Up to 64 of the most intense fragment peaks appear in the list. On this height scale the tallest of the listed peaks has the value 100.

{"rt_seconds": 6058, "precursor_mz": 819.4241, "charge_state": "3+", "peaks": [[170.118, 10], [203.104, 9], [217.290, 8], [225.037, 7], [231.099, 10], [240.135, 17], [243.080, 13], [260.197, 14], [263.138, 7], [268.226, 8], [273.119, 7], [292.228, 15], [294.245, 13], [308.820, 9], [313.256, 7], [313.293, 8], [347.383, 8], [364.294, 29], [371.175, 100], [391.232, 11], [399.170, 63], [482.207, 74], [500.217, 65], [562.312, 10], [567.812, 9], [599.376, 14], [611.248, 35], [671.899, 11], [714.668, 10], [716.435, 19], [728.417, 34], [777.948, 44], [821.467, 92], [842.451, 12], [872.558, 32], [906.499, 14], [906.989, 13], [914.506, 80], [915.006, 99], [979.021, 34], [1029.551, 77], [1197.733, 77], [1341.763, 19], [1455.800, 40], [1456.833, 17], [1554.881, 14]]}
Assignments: internal TE-CO (203.10) | internal TE (231.10) | b2 (243.08) | y2 (260.20) | a4 (371.18) | b4 (399.17) | b5-H2O (482.21) | b5 (500.22) | b6-H2O (611.25) | y13^2 (728.42) | y14^2 (777.95) | y15^2 (821.47) | y7 (872.56) | y16^2 (914.51) | y16^2 13C (915.01) | y17^2 (979.02) | y18^2 (1029.55) | y10 (1197.73) | y12 (1341.76) | y13 (1455.80) | y14 (1554.88)
Match: [-17.0265]-QMGVTEWSVNGSPIDTLREILK
Match probability: 99%
Also possible: none found
Modified residues: cyclisation to pyroglutamate on the N-terminus; Molecular formula: C108H174N28O35S; Theoretical neutral mass: 2455.2417 Da; Matched intensity: 78%; Source protein: Protein Wiz (WIZ, O95785); Position in protein: 1252-1273; Organism: Homo sapiens; Precursor neutral mass: 2455.250 Da; Residues the ladder does not order: Q1-M2, G3-V4, G11-S12, P13-D15, T16-I20, L21-K22

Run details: Material from Homo sapiens was analysed. The sample: strain: U2OS; treatment: hydroxyurea; time: 2 h; extract: His10-SUMO-2 conjugate purification (denaturing). Cleavage enzyme: trypsin. MS/MS fragmentation: HCD.